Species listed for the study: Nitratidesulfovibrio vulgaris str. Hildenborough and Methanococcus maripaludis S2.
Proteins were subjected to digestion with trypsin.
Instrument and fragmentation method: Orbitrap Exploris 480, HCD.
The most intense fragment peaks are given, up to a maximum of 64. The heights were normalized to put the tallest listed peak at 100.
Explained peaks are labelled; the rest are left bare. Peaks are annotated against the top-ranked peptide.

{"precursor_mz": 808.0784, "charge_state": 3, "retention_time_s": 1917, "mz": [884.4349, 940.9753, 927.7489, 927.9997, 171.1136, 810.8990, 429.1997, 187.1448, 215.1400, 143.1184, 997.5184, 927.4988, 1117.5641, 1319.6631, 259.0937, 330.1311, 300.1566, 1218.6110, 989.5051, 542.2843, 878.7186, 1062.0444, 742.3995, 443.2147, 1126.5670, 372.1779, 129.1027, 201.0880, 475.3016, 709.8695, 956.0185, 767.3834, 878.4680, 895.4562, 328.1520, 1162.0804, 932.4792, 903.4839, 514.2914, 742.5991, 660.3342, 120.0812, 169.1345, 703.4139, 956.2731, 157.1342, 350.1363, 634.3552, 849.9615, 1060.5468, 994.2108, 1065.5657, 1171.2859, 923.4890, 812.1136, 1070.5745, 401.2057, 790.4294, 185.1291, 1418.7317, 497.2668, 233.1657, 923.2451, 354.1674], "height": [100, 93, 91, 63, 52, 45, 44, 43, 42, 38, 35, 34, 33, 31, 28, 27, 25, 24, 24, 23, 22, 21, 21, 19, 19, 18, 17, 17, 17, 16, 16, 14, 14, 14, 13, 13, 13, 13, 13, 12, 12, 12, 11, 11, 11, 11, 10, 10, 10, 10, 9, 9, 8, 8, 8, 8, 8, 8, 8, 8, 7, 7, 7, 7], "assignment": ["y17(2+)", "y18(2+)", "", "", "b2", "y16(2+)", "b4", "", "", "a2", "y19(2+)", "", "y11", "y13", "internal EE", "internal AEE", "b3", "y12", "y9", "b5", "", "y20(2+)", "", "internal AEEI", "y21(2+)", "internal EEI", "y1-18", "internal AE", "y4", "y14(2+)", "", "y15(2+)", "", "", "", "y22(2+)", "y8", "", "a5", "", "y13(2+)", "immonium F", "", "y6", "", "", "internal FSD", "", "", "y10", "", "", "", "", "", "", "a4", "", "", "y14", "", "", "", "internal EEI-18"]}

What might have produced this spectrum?
VAEEIIFSDVTTGAGNDIDRATK (confident)

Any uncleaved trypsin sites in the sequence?
1 (after R20).